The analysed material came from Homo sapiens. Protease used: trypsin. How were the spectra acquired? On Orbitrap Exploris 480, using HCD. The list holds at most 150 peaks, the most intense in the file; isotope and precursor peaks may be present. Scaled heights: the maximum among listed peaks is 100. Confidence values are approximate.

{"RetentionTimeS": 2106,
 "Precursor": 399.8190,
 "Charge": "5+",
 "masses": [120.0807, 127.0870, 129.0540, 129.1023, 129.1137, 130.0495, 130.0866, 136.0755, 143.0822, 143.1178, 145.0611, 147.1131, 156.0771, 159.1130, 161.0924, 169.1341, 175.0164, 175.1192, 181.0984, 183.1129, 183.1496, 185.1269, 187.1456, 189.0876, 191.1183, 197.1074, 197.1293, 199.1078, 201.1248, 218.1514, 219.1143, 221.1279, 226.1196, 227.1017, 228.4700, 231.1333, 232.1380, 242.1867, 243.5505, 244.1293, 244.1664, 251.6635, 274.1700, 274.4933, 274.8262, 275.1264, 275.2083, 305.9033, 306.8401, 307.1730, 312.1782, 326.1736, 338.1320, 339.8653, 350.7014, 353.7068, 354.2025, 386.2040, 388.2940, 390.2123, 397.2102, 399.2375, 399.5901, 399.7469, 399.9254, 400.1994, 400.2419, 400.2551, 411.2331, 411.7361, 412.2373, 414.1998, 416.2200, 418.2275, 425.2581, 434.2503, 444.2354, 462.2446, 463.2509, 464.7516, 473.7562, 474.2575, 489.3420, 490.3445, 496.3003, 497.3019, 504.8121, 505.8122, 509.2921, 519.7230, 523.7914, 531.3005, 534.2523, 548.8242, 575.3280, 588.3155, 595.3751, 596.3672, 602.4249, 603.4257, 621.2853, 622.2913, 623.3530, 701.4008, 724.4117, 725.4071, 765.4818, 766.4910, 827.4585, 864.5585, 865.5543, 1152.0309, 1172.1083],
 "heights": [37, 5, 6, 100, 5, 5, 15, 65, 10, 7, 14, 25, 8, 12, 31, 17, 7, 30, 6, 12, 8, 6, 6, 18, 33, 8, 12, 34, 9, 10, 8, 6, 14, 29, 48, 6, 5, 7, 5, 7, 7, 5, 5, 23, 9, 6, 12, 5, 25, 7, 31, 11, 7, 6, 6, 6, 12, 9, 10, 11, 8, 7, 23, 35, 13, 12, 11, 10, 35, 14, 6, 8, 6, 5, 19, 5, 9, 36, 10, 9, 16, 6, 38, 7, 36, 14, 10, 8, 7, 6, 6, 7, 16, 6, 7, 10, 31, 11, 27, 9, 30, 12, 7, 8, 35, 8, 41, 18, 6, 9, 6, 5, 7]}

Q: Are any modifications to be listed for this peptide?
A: None.

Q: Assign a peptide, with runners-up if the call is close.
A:
1) AFKDTGKTPVEPEVAIHR | high

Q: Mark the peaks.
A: 175.1192 y1, 312.1782 y2, 425.2581 y3, 496.3003 y4, 595.3751 y5, 724.4117 y6, 411.2331 y7++, 274.4933 y7+++, 219.1143 b2, 473.7562 b9++, 353.7068 y6-H2O++, 354.2025 y6-NH3++, 416.2200 b8-H2O++, 464.7516 b9-H2O++, 191.1183 a2, 326.1736 internal-PVE, 397.2102 internal-PEVA, 120.0807 immonium F, 129.1137 immonium R, 274.8262 y7+++ M+1, 411.7361 y7++ M+1, 412.2373 y7++ M+2, 474.2575 b9++ M+1, 497.3019 y4 M+1
Apparently also in the isolation window: TSGSVYITLKK (3+), giving 147.1131 y1, 189.0876 b2, 275.2083 y2, 388.2940 y3, 489.3420 y4, 602.4249 y5, 864.5585 y7